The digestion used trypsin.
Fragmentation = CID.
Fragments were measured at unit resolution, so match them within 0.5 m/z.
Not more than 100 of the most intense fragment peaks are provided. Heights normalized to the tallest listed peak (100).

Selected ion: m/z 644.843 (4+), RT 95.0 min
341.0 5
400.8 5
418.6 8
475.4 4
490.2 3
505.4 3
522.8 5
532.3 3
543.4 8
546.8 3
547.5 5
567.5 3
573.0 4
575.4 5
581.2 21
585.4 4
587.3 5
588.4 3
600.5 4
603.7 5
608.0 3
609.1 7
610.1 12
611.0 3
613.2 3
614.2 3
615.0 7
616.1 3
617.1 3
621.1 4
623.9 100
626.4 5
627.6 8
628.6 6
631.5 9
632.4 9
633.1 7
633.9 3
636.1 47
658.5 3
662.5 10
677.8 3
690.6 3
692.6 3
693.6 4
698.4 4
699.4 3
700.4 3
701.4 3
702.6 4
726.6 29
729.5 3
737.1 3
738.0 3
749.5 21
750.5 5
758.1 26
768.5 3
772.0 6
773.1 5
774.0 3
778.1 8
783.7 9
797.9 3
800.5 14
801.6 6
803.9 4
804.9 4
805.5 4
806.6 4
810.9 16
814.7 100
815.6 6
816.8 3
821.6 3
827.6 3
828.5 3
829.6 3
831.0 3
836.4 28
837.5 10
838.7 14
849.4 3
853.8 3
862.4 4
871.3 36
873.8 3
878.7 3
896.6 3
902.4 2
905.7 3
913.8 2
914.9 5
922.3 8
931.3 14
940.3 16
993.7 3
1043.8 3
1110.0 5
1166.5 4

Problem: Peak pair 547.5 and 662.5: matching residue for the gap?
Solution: Between the peaks lies a gap of 115.0, matching aspartate (D), for which the residue mass is 115.0.

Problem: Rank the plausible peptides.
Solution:
* NKLQTLSDDEKLELLSSDGMLVK, 99%

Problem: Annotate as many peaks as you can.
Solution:
- y5+, 547.5
- b15+++, 581.2
- b5+, 585.4
- b16+++, 610.1
- y6+, 662.5
- y7+, 749.5
- y7+ 13C, 750.5
- b13++, 758.1
- b21+++, 778.1
- b22+++, 810.9
- b14++, 814.7
- y8+, 836.4
- y8+ 13C, 837.5
- b15++, 871.3
- y17++, 940.3

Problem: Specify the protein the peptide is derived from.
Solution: Uncharacterized protein (NWMN_0775, A0A0H3KF92), residues 71 to 93.

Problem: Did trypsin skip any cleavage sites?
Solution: Yes, 2: after K2 and K11.

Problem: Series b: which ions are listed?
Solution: b5, b13, b14, b15, b16, b21 and b22.